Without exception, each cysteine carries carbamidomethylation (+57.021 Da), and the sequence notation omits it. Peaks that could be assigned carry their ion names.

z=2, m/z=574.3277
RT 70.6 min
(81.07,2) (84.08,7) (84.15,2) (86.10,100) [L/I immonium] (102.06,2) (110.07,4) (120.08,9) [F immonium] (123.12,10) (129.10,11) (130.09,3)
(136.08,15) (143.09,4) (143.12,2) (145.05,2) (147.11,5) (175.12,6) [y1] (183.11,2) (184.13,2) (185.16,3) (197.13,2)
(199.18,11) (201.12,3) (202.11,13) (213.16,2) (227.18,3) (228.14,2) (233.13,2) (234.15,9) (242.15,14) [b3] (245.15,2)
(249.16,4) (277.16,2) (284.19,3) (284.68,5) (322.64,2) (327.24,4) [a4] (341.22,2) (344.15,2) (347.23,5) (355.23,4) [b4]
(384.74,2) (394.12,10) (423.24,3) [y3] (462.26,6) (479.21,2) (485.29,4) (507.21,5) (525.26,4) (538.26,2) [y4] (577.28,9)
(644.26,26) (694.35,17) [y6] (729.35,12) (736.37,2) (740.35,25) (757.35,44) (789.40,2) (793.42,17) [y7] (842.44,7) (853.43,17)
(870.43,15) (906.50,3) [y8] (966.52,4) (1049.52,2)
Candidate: AGLIVGVDFTR
Reliability: near certain, 99%
Molecular formula: C52H86N14O15; Theoretical neutral mass: 1146.6397 Da; Precursor error: +1.0 ppm; Source protein: U-box domain-containing protein (Esi_0002_0265, D7FQB4); Organism: Ectocarpus siliculosus; Observed mass: 1146.641 Da; Residues whose order the peaks leave open: A1-L3, G6-V7, F9-T10

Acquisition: The sample under study is from Ectocarpus siliculosus. Conditions of this sample: strain: Ec32; material: histones from isolated nuclei; extract: acid-extracted histones, SDS-PAGE gel band, protease digest. The proteins underwent trypsin digestion. The spectra come from Q Exactive HF-X, and fragmentation was by HCD.